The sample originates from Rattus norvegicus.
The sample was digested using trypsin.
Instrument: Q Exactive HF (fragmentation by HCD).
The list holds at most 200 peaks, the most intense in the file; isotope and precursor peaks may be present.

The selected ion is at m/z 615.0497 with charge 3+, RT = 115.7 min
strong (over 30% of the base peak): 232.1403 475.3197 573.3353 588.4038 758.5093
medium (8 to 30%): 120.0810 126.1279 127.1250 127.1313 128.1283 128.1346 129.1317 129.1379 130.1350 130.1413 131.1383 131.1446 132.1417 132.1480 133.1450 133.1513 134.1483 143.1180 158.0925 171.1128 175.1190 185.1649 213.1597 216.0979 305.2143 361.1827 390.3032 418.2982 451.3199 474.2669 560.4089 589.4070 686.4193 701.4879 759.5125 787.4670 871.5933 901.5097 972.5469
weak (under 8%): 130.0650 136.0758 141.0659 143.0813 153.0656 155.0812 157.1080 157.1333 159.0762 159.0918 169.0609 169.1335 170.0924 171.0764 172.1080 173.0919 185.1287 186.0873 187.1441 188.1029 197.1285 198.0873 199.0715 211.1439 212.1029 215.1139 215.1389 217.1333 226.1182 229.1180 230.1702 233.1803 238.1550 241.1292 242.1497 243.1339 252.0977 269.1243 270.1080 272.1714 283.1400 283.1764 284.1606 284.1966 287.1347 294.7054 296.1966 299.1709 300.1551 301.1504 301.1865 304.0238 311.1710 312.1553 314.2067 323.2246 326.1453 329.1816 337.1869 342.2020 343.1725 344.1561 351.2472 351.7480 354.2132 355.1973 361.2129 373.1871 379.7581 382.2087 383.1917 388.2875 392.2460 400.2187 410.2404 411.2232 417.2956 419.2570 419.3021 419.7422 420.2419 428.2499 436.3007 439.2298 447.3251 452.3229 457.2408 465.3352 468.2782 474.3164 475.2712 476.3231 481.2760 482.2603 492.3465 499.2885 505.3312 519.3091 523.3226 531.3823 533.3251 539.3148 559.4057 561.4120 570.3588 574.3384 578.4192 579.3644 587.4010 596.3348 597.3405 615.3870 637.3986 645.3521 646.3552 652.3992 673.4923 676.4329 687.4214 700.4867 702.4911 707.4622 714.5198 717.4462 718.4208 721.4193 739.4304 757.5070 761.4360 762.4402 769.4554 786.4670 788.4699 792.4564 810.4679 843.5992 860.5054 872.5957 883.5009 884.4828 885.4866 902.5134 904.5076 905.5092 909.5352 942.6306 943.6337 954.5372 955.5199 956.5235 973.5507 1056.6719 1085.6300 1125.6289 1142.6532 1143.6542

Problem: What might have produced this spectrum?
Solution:
* [+304.2071]-LGLLGLANTLVIEGR (0.99)

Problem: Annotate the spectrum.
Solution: [(175.12, "y1"), (232.14, "y2"), (361.18, "y3"), (474.27, "y4"), (573.34, "y5"), (686.42, "y6"), (787.47, "y7"), (901.51, "y8"), (972.55, "y9"), (1085.63, "y10"), (1142.65, "y11"), (418.30, "b1"), (475.32, "b2"), (588.40, "b3"), (701.49, "b4"), (758.51, "b5"), (871.59, "b6"), (942.63, "b7"), (1056.67, "b8"), (157.11, "y1-18"), (158.09, "y1-17"), (215.11, "y2-17"), (343.17, "y3-18"), (344.16, "y3-17"), (457.24, "y4-17"), (769.46, "y7-18"), (883.50, "y8-18"), (884.48, "y8-17"), (954.54, "y9-18"), (955.52, "y9-17"), (1125.63, "y11-17"), (390.30, "a1"), (447.33, "a2"), (560.41, "a3"), (673.49, "a4"), (843.60, "a6"), (143.12, "GL-28 internal"), (157.13, "LA-28 internal"), (171.11, "GL internal"), (185.13, "LA internal"), (185.16, "LV-28 internal"), (186.09, "AN internal"), (187.14, "TL-28 internal"), (188.10, "NT-28 internal"), (197.13, "TL-18 internal"), (198.09, "NT-18 internal"), (213.16, "LV internal"), (215.14, "TL internal"), (216.10, "NT internal"), (242.15, "GLA internal"), (243.13, "IE internal"), (269.12, "ANT-18 internal"), (284.20, "GLL internal"), (287.13, "ANT internal"), (296.20, "TLV-18 internal"), (299.17, "LAN internal"), (300.16, "IEG internal"), (311.17, "NTL-18 internal"), (314.21, "TLV internal"), (329.18, "NTL internal"), (342.20, "VIE internal"), (400.22, "LANT internal"), (428.25, "NTLV internal"), (305.21, "cleaved tag"), (126.13, "tag reporter"), (127.13, "tag reporter"), (127.13, "tag reporter"), (128.13, "tag reporter"), (128.13, "tag reporter"), (129.13, "tag reporter"), (129.14, "tag reporter"), (130.14, "tag reporter"), (130.14, "tag reporter"), (131.14, "tag reporter"), (131.14, "tag reporter"), (132.14, "tag reporter"), (132.15, "tag reporter"), (133.15, "tag reporter"), (133.15, "tag reporter"), (134.15, "tag reporter"), (419.30, "b1 iso1"), (475.27, "y4 iso1"), (476.32, "b2 iso1"), (561.41, "a3 iso1"), (574.34, "y5 iso1"), (589.41, "b3 iso1"), (687.42, "y6 iso1"), (702.49, "b4 iso1"), (759.51, "b5 iso1"), (788.47, "y7 iso1"), (872.60, "b6 iso1"), (885.49, "y8-17 iso1"), (902.51, "y8 iso1"), (943.63, "b7 iso1"), (956.52, "y9-17 iso1"), (973.55, "y9 iso1"), (1143.65, "y11 iso1")]

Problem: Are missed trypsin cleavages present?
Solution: No, none.

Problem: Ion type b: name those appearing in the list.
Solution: b1, b2, b3, b4, b5, b6, b7 and b8.

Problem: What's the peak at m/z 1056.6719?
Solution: Identity of m/z 1056.6719: b8 - the first 8 residues (LGLLGLAN), charge 1+.